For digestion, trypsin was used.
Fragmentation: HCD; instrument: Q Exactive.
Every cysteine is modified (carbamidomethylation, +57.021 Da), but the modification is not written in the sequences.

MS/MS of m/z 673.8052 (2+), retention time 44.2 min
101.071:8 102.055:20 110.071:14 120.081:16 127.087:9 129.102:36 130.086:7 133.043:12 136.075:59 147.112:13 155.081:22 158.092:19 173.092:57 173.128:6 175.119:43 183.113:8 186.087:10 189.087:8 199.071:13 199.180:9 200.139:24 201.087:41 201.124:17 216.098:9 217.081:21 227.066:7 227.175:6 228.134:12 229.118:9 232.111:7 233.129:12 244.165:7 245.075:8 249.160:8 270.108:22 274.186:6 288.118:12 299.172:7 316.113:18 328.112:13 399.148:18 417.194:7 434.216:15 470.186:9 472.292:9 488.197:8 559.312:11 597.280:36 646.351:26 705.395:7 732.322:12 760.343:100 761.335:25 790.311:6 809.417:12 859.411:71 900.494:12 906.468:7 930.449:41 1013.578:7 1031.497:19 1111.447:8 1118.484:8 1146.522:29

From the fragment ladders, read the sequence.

From precursor m/z 673.8052 and charge 2+, the neutral mass comes to 1345.596 Da.

y fragments, read from the C-terminus, starting with one water and one proton (19.018):
y1 175.119: +156.101 = R
y2 274.186: +99.067 = V
y3 434.216: +160.030 = C(+57.02)
y4 597.280: +163.064 = Y
y5 760.343: +163.063 = Y
y6 859.411: +99.068 = V
y7 930.449: +71.038 = A
y8 1031.497: +101.048 = T
y9 1146.522: +115.025 = D
Final y -> MH+: 200.08 = a gap (could be A + E, in either order)

b ions read from the N-terminal end; the starting point is a proton (1.007):
b2 201.087: +200.080 = a gap (could be A + E, in either order)
b3 316.113: +115.026 = D
b5 488.197: +172.084 = a gap (could be A + T, in either order)

Combined: [200.080]DTAVYYCVR. These steps give only the mass of each gap.

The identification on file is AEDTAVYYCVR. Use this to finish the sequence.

AE weighs 200.080, for the gap of 200.080.
Whole peptide: calculated 1345.597 Da, measured 1345.596.

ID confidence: near certain, 99%
Ion assignments: [(760.34, "y5"), (859.41, "y6"), (136.08, "imm Y"), (173.09, "a2"), (175.12, "y1"), (930.45, "y7"), (201.09, "b2"), (597.28, "y4"), (1146.52, "y9"), (217.08, "int. DT"), (102.06, "imm E"), (158.09, "y1-17"), (1031.50, "y8"), (316.11, "b3"), (399.15, "b4-18"), (434.22, "y3"), (199.07, "int. DT-18"), (288.12, "a3"), (732.32, "b7-18"), (133.04, "imm C(cam)"), (470.19, "b5-18"), (488.20, "b5"), (245.08, "int. ED"), (189.09, "int. DT-28"), (227.07, "int. ED-18"), (417.19, "y3-17"), (274.19, "y2")]